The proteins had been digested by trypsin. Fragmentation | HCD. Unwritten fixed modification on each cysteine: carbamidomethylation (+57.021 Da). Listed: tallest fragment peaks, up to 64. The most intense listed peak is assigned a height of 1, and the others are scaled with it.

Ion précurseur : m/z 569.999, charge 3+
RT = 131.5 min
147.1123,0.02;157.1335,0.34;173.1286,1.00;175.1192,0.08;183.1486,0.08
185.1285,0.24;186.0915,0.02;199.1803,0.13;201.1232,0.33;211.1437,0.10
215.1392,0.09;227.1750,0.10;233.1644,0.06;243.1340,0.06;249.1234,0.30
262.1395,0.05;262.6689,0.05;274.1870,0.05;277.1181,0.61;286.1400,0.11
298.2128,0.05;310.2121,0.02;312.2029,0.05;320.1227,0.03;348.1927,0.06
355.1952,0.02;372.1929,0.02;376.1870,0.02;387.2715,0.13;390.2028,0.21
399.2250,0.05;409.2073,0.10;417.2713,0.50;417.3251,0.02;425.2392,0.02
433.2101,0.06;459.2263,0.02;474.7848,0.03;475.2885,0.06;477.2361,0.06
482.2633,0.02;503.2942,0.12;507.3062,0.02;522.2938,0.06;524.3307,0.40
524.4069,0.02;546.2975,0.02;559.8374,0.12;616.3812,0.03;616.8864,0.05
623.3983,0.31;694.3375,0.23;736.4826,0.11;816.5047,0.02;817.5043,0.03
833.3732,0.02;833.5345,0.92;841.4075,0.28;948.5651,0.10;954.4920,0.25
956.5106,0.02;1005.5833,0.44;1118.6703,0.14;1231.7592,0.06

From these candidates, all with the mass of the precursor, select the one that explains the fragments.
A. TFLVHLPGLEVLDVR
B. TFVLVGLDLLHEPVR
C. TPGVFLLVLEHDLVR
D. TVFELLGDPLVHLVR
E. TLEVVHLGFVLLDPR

Answer D: TVFELLGDPLVHLVR. Matched b and y ions stand at 3 for A, 4 for B, 4 for C, 21 for D and 3 for E.

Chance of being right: 99%
What each peak is: 173.1286 is a2+; 833.5345 is y7+; 277.1181 is int. FE; 417.2713 is y7++; 1005.5833 is y9+; 524.3307 is y4+; 201.1232 is b2+; 623.3983 is y5+; 249.1234 is int. FE-CO; 954.4920 is b9-H2O+; 390.2028 is int. FEL; 1118.6703 is y10+; 387.2715 is y3+; 199.1803 is int. LL-CO; 503.2942 is y9++; 559.8374 is y10++; 286.1400 is int. LGD; 736.4826 is y6+; 948.5651 is y8+; 211.1437 is int. PL; 227.1750 is int. LL; 215.1392 is int. EL-CO; 183.1486 is int. PL-CO; 175.1192 is y1+; 1231.7592 is y11+; 243.1340 is int. EL; 348.1927 is b3+; 477.2361 is b4+; 274.1870 is y2+; 399.2250 is int. LLGD; 312.2029 is y5++; 262.6689 is y4++; 474.7848 is y8++; 616.3812 is y11++; 507.3062 is y4-NH3+; 372.1929 is int. FEL-H2O; 310.2121 is int. PLV; 376.1870 is int. VFE; 816.5047 is y7-NH3+; 425.2392 is int. DPLV; 459.2263 is b4-H2O+
Likely co-fragmented peptide: AILFGDLFDK/2 at m/z 569.81, with 147.1123 is y1+; 185.1285 is b2+; 262.1395 is y2+; 298.2128 is b3+; 409.2073 is y3+; 522.2938 is y4+; 694.3375 is y6+; 841.4075 is y7+